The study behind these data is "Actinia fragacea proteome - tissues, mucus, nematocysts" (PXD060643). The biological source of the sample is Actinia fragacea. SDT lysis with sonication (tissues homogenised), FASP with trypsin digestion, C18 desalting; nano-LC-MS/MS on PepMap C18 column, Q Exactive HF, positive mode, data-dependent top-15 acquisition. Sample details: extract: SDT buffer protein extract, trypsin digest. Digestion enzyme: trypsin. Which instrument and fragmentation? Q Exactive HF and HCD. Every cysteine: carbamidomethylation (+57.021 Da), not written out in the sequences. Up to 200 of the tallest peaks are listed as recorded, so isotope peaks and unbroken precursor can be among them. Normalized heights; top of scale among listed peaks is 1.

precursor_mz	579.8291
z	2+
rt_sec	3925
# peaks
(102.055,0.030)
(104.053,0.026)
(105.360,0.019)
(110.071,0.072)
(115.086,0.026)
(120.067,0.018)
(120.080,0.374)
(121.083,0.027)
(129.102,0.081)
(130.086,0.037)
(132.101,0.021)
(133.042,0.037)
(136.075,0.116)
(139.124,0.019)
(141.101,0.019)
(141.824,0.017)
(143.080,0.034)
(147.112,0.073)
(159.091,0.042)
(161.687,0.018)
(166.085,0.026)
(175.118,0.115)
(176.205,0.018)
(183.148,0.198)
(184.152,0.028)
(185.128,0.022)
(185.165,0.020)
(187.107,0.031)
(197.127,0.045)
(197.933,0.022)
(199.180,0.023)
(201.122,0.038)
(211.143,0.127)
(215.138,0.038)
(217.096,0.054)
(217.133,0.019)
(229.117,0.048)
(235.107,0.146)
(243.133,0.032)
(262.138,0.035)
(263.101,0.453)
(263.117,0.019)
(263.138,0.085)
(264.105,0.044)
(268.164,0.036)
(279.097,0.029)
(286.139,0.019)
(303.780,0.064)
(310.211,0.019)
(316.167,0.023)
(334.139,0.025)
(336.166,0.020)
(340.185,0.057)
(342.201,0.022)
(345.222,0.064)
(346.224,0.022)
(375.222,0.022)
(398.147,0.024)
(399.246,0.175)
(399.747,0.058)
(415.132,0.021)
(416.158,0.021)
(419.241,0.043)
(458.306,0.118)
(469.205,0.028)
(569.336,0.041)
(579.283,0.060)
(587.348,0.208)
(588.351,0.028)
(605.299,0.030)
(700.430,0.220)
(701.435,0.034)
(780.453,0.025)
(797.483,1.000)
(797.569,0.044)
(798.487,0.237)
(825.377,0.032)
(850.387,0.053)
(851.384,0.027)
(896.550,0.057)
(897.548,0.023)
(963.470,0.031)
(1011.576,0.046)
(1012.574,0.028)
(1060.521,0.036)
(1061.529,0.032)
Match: FDVPLEIGLR, near certain
PTMs: none; Molecular formula: C54H87N13O15; Calculated monoisotopic mass: 1157.6445 Da; Precursor mass error: -0.7 ppm; From protein: Elongation factor Tu (LOC116308379, A0A6P8JA76); Location: 422-431; Neutral mass: 1157.644 Da; Peptide ends: one end was not made by the enzyme; Order taken from the database: G8-L9
Fragment assignments: 102.055 [imm. E]; 120.080 [imm. F]; 121.083 [imm. F 13C]; 175.118 [y1]; 183.148 [internal PL-CO]; 184.152 [internal PL-CO 13C]; 197.127 [internal VP]; 211.143 [internal PL]; 215.138 [internal LE-CO]; 235.107 [a2]; 243.133 [internal LE]; 263.101 [b2]; 264.105 [b2 13C]; 310.211 [internal VPL]; 340.185 [internal PLE]; 345.222 [y3]; 346.224 [y3 13C]; 399.246 [y7^2]; 399.747 [y7^2 13C]; 458.306 [y4]; 569.336 [y5-H2O]; 587.348 [y5]; 588.351 [y5 13C]; 700.430 [y6]; 701.435 [y6 13C]; 780.453 [y7-NH3]; 797.483 [y7]; 798.487 [y7 13C]; 896.550 [y8]; 897.548 [y8 13C]; 1011.576 [y9]; 1012.574 [y9 13C]